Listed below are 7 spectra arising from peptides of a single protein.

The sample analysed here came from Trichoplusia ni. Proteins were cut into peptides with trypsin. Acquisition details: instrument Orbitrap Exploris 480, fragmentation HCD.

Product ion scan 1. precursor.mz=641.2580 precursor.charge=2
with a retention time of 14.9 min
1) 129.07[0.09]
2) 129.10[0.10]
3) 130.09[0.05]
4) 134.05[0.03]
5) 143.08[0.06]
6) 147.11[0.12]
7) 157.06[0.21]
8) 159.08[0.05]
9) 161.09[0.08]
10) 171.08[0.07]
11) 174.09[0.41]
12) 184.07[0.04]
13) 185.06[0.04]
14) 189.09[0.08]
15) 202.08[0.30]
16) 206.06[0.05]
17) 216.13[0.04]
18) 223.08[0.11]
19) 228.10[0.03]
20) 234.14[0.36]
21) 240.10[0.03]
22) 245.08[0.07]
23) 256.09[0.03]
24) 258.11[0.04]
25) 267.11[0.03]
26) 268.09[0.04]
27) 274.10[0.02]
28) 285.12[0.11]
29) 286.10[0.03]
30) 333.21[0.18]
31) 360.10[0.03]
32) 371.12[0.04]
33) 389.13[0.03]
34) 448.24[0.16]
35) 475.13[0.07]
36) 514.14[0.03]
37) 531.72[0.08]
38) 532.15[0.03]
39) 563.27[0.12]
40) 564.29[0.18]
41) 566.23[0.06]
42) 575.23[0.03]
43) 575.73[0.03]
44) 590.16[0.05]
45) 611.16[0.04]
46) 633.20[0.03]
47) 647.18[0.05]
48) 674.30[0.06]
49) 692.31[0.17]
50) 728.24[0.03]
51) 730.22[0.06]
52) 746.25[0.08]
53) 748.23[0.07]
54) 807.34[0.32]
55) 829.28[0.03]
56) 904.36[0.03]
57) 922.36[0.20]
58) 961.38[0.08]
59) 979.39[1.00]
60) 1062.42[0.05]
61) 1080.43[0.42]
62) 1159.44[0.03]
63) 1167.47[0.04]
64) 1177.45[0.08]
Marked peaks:
ion	m/z
y1 +K	147.11
y2 +S	234.14
y3 +V	333.21
y4 +D	448.24
y5 +D	563.27
y6 +E	692.31
y7 +D	807.34
y8 +D	922.36
y9 +G	979.39
y10 +T	1080.43
y11 +S	1167.47
b2 +NS	202.08
y1-H2O	129.10
y1-NH3	130.09
y2-H2O	216.13
y6-H2O	674.30
y8-H2O	904.36
y9-H2O	961.38
y10-H2O	1062.42
y10-H2O(2+)	531.72
y11-H2O(2+)	575.23
b2-H2O	184.07
b2-NH3	185.06
b3-H2O	285.12
b3-NH3	286.10
a2	174.09
int(TG)	159.08
int(ST-CO)	161.09
int(ST-H2O)	171.08
int(ST)	189.09
int(DE)	245.08
int(TGD-H2O)	256.09
int(TGD)	274.10
int(DDE)	360.10
int(TGDD)	389.13
int(DDED)	475.13
y11-H2O(2+)+i	575.73
Leading candidate: NSTGDDEDDVSK - firm

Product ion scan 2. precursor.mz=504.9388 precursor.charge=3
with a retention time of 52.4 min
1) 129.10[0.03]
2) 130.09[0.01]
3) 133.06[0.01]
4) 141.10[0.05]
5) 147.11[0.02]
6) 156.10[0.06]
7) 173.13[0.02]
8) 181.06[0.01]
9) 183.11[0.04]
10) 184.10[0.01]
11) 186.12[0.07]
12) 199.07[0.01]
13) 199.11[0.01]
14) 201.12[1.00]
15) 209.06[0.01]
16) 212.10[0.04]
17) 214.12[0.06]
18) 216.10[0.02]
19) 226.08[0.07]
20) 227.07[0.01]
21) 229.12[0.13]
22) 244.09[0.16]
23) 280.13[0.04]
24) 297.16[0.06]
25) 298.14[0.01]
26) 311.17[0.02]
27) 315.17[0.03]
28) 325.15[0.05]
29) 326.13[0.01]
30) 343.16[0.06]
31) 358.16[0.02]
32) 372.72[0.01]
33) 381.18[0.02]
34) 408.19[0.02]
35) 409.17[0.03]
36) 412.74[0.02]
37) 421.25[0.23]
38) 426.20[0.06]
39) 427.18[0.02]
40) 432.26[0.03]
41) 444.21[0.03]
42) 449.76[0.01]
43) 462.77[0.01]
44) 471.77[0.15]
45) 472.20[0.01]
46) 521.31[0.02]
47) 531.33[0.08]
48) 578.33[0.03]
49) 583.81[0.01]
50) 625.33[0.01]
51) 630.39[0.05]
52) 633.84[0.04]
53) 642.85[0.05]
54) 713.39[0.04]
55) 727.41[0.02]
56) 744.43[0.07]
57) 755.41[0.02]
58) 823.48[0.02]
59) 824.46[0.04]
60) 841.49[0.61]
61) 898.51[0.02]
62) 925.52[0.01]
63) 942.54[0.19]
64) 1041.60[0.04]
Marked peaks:
ion	m/z
y1 +K	147.11
y3 +RE	432.26
y4 +V	531.33
y5 +V	630.39
y6 +N	744.43
y6(2+)	372.72
y7 +P	841.49
y7(2+)	421.25
y8 +T	942.54
y8(2+)	471.77
y9 +V	1041.60
y9(2+)	521.31
y10(2+) +N	578.33
y11(2+) +E	642.85
b2 +DI	229.12
b3 +E	358.16
b4 +N	472.20
y1-H2O	129.10
y1-NH3	130.09
y6-NH3	727.41
y7-H2O	823.48
y7-NH3	824.46
y7-NH3(2+)	412.74
y8-NH3	925.52
y8-H2O(2+)	462.77
y11-H2O(2+)	633.84
a2	201.12
a4	444.21
int(NV-CO)	186.12
int(TP)	199.11
int(PN)	212.10
int(NV)	214.12
int(EN-CO)	216.10
int(EN-H2O)	226.08
int(EN)	244.09
int(NVT-H2O)	297.16
int(PNV)	311.17
int(NVT)	315.17
int(ENV-H2O)	325.15
int(ENV)	343.16
Leading candidate: DIENVTPNVVREK - firm

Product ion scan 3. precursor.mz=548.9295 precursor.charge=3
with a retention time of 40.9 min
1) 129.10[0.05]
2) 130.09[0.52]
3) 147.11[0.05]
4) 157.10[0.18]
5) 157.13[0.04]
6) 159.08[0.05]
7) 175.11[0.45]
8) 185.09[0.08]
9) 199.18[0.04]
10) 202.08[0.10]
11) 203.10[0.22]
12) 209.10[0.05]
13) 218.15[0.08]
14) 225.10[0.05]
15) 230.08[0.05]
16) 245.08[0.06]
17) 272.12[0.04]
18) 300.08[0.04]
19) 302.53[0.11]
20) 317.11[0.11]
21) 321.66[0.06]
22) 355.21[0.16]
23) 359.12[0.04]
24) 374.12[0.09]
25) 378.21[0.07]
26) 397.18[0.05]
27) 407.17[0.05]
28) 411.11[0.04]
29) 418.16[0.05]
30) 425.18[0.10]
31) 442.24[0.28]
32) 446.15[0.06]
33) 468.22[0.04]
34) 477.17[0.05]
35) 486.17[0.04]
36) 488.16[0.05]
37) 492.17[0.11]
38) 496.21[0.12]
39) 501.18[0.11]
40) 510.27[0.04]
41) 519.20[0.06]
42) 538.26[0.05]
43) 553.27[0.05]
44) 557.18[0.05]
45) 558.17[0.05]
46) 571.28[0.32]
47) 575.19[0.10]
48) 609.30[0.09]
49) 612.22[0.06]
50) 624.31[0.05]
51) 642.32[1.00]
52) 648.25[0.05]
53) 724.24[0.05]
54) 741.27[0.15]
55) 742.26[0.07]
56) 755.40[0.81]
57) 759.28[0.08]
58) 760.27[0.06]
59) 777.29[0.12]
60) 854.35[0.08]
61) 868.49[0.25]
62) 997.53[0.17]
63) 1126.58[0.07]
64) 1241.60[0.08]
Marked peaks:
ion	m/z
y1 +K	147.11
y2 +A	218.15
y3 +H	355.21
y4 +S	442.24
y5 +E	571.28
y6 +A	642.32
y6(2+)	321.66
y7 +L	755.40
y7(2+)	378.21
y8 +I	868.49
y9 +E	997.53
y10 +E	1126.58
y11 +D	1241.60
b2 +TT	203.10
b5 +SND	519.20
b6 +E	648.25
b7 +E	777.29
y1-H2O	129.10
y1-NH3	130.09
y5-H2O	553.27
y6-H2O	624.31
b2-H2O	185.09
b3-H2O	272.12
b7-H2O	759.28
b7-NH3	760.27
a2	175.11
int(SN)	202.08
int(HA)	209.10
int(SH)	225.10
int(ND)	230.08
int(DE)	245.08
int(SND)	317.11
int(NDE)	359.12
int(DEE)	374.12
int(TSND)	418.16
int(AESH)	425.18
int(SNDE)	446.15
int(NDEE)	488.16
Leading candidate: TTSNDEEILAESHAK - firm

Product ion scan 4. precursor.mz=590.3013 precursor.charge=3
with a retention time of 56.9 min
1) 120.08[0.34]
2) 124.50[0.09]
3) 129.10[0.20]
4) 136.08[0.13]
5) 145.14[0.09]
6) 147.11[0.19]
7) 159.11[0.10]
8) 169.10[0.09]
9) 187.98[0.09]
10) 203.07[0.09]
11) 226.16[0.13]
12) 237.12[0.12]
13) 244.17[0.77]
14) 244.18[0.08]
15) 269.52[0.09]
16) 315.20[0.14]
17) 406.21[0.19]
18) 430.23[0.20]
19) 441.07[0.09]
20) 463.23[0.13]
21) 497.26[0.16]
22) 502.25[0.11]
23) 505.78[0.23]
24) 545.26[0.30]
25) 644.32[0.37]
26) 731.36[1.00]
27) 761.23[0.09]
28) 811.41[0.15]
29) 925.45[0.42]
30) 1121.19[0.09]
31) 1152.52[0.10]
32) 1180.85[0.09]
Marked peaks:
ion	m/z
y1 +K	147.11
y2 +P	244.17
y3 +A	315.20
y4 +D	430.23
y5 +D	545.26
y6 +V	644.32
y7 +S	731.36
b6	811.41
b6(2+)	406.21
b7 +N	925.45
b7(2+)	463.23
y1-H2O	129.10
y2-H2O	226.16
int(AP)	169.10
imm F	120.08
imm Y	136.08
Leading candidate: KRTYFDNLSVDDAPK - firm

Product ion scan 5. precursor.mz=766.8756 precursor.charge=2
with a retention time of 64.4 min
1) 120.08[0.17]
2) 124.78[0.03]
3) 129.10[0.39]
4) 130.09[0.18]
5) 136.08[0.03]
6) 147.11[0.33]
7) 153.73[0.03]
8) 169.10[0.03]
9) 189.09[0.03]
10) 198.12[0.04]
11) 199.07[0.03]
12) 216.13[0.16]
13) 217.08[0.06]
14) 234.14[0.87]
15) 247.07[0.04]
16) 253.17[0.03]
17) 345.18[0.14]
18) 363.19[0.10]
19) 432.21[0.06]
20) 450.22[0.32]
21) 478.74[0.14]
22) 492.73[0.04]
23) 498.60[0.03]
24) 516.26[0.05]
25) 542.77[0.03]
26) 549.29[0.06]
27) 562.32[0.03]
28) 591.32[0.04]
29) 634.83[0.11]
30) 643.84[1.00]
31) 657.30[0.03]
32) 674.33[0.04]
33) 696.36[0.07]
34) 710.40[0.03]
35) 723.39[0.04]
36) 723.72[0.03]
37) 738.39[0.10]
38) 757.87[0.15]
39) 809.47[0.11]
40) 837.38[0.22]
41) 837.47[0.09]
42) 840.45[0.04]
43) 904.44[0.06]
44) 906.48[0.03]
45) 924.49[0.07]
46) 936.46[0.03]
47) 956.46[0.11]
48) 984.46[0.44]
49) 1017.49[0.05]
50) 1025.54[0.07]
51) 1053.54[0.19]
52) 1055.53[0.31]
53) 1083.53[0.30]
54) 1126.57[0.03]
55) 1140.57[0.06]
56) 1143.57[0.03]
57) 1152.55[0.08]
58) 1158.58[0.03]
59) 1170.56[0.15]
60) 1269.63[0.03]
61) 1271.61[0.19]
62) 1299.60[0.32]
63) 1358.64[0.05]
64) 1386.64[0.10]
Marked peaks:
ion	m/z
y1 +K	147.11
y2 +S	234.14
y3 +E	363.19
y4 +S	450.22
y5 +V	549.29
y6 +F	696.36
y9 +GTY	1017.49
y11(2+) +LR	643.84
b2 +MD	247.07
b4 +LR	516.26
b6 +GT	674.33
b8 +YF	984.46
b8(2+)	492.73
b9 +V	1083.53
b10 +S	1170.56
b11 +E	1299.60
b12 +S	1386.64
y1-H2O	129.10
y1-NH3	130.09
y2-H2O	216.13
y3-H2O	345.18
y4-H2O	432.21
y11-H2O(2+)	634.83
b6-NH3	657.30
b10-H2O	1152.55
a8	956.46
a9	1055.53
a11	1271.61
a12	1358.64
precursor-H2O(2+)	757.87
int(SE-CO)	189.09
int(SE-H2O)	199.07
int(SE)	217.08
imm F	120.08
imm Y	136.08
Leading candidate: MDLRGTYFVSESK - firm

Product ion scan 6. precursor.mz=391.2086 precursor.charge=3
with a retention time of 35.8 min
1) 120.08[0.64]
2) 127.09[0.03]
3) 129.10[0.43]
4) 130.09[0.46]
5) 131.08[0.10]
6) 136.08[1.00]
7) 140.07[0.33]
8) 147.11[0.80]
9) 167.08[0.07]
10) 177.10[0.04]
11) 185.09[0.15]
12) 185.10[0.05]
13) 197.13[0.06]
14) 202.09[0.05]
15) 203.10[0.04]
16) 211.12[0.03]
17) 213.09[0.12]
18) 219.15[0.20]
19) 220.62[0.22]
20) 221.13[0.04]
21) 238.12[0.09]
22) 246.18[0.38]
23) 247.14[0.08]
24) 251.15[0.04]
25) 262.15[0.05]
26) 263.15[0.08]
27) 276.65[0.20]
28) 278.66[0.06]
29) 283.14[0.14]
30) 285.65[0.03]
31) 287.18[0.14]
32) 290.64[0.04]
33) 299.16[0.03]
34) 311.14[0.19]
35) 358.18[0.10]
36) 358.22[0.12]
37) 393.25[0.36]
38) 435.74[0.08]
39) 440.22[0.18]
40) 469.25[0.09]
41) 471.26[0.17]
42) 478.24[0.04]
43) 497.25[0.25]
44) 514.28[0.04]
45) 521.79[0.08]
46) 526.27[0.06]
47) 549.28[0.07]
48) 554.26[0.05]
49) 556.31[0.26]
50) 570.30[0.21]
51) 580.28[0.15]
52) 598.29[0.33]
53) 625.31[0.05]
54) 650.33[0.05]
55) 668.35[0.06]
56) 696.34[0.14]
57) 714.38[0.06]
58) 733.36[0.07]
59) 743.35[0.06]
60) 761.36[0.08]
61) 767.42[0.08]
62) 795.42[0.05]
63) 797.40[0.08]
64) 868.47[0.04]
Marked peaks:
ion	m/z
y1 +K	147.11
y2 +V	246.18
y3 +F	393.25
y3(2+)	197.13
y4 +Y	556.31
y4(2+)	278.66
y6 +GT	714.38
y7(2+) +R	435.74
y8(2+) +A	471.26
y9(2+) +T	521.79
y1-H2O	129.10
y1-NH3	130.09
b2-H2O	213.09
b4-H2O	440.22
b4-H2O(2+)	220.62
b5-H2O	497.25
b6-H2O	598.29
b7-H2O	761.36
a2	203.10
int(FV-CO)	219.15
int(FV)	247.14
int(YF-CO)	283.14
int(YF)	311.14
int(RGTY)	478.24
imm F	120.08
imm Y	136.08
Leading candidate: ETARGTYFVK - firm

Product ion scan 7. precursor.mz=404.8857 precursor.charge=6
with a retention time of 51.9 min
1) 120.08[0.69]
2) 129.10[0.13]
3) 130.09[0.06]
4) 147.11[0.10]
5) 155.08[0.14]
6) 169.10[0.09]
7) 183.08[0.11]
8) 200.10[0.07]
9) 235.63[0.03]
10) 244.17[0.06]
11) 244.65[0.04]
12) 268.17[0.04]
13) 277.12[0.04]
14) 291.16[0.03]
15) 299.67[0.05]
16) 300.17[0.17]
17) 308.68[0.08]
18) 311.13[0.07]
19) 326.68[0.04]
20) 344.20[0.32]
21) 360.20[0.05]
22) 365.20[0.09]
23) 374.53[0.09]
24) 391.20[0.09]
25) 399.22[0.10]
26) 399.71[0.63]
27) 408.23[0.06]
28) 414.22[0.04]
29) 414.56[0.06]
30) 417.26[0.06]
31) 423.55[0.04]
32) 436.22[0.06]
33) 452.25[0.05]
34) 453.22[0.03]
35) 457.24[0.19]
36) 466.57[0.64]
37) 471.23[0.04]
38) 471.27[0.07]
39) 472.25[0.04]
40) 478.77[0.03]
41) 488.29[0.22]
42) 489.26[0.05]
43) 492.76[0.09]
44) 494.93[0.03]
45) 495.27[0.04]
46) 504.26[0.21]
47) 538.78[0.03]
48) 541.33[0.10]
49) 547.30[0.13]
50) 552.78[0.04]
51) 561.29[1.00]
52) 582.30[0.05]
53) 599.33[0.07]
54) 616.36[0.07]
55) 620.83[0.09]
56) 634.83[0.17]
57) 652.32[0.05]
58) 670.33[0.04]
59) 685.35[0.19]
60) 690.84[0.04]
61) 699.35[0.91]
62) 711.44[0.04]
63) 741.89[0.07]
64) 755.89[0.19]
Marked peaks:
ion	m/z
y1 +K	147.11
y3 +RN	417.26
y4 +A	488.29
y4(2+)	244.65
y5 +Q	616.36
y5(2+)	308.68
y6(2+) +A	344.20
y7(2+) +Q	408.23
b4	472.25
b7(2+) +NER	436.22
b8(2+) +L	492.76
b9(2+) +H	561.29
b9(3+)	374.53
b10(2+) +F	634.83
b10(3+)	423.55
b11(2+) +E	699.35
b11(3+)	466.57
b12(2+) +L	755.89
b12(3+)	504.26
y1-H2O	129.10
y1-NH3	130.09
y4-NH3	471.27
y5-NH3	599.33
y5-NH3(2+)	300.17
y7-NH3(2+)	399.71
b9-NH3(2+)	552.78
b11-NH3(2+)	690.84
int(QA)	200.10
int(FE)	277.12
imm F	120.08
Leading candidate: LRSDNERLHFELVQAQARNK - firm

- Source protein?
  Kinesin-like protein KIF20B isoform X1 (LOC113499871, A0A7E5W7P1).

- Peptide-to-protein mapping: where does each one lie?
  LRSDNERLHFELVQAQARNK (478-497), NSTGDDEDDVSK (700-711), MDLRGTYFVSESK (773-785), ETARGTYFVK (795-804), DIENVTPNVVREK (922-934), KRTYFDNLSVDDAPK (1051-1065), TTSNDEEILAESHAK (1325-1339).

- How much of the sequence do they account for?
  Coverage: 98 of 1462 residues, 7%.